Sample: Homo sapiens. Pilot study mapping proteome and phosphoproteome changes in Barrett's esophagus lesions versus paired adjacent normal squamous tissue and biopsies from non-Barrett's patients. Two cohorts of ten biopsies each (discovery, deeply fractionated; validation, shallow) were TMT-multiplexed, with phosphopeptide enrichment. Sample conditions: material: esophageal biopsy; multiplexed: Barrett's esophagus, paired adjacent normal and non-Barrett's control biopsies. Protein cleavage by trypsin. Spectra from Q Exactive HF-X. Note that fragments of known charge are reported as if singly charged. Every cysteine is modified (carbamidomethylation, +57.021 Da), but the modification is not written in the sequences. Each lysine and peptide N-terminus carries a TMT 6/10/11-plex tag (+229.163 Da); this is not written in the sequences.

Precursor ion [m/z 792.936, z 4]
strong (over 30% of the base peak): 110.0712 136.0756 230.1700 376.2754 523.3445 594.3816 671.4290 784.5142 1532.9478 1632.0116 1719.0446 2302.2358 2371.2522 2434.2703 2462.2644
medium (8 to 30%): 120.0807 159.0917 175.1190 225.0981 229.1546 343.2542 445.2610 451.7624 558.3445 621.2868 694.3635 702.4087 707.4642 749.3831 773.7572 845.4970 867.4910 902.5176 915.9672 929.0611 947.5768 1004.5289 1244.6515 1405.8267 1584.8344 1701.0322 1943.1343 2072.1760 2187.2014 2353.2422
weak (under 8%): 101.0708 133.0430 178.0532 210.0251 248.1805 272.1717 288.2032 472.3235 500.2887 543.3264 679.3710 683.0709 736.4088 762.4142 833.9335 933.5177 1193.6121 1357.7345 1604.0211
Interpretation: NTLIIYLDKVSHSEDDCLAFK
Match probability: 0.99
Theoretical neutral mass: 3167.7145 Da | Intensity explained: 71% | Organism: Homo sapiens | Observed mass: 3167.715 Da
Labelled peaks: 376.2754 (y1) | 523.3445 (y2) | 594.3816 (y3) | 707.4642 (y4) | 867.4910 (y5) | 445.2610 (b2) | 558.3445 (b3) | 671.4290 (b4) | 784.5142 (b5) | 947.5768 (b6) | 1532.9478 (b9) | 1632.0116 (b10) | 1719.0446 (b11) | 1943.1343 (b13) | 2072.1760 (b14) | 2187.2014 (b15) | 2302.2358 (b16) | 2462.2644 (b17) | 1701.0322 (b11-H2O) | 1604.0211 (a10) | 2434.2703 (a17) | 225.0981 (internal SH) | 110.0712 (H immonium) | 120.0807 (F immonium) | 133.0430 (C(cam) immonium) | 136.0756 (Y immonium) | 230.1700 (tag ion)